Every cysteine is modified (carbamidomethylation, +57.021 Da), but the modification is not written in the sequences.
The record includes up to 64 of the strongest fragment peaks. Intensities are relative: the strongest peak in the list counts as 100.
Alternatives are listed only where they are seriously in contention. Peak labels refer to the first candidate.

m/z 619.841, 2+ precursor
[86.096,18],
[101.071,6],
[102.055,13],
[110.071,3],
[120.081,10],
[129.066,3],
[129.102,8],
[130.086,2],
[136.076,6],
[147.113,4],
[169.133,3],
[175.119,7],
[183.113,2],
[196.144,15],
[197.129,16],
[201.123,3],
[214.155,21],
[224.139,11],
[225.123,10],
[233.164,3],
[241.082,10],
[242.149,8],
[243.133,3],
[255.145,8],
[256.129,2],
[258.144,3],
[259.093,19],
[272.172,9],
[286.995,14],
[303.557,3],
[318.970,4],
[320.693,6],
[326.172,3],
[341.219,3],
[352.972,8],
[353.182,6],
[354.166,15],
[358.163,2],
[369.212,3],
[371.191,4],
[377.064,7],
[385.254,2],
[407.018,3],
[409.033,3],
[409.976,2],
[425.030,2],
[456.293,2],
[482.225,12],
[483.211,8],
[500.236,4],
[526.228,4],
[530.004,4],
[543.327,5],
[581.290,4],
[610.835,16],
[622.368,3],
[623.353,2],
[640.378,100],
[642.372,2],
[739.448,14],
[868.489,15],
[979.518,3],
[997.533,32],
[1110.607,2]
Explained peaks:
y1 +R 175.119
y2 +P 272.172
y3 +L 385.254
y4 +A 456.293
y5 +S 543.327
y6 +P 640.378
y6++ 320.693
y7 +V 739.448
y8 +E 868.489
y9 +E 997.533
y10 +L 1110.607
b2 +QL 242.149
b3 +E 371.191
b4 +E 500.236
y2-NH3 255.145
y6-H2O 622.368
y6-NH3 623.353
y9-H2O 979.518
b2-H2O 224.139
b2-NH3 225.123
b3-H2O 353.182
b3-NH3 354.166
b4-H2O 482.225
b4-NH3 483.211
b5-H2O 581.290
a1 101.071
a2 214.155
p-H2O++ 610.835
int. VP-CO 169.133
int. VP 197.129
int. EE-H2O 241.082
int. LE 243.133
int. PSA 256.129
int. EE 259.093
int. EVP 326.172
int. EEV 358.163
int. PSAL 369.212
immonium L/I 86.096
immonium E 102.055
Best match: QLEEVPSALPR - 99%
Molecular formula: C54H91N15O18
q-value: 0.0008
Taxon: Homo sapiens
Observed mass: 1237.667 Da

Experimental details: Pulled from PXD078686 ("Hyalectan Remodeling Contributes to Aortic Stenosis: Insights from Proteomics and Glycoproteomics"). The origin of the sample is Homo sapiens. The sample: material: aortic valve leaflet; extract: 4 M guanidine hydrochloride extract (core matrisome), deglycosylated. enzyme=trypsin. Instrument used: Q Exactive HF. Fragmentation used: HCD.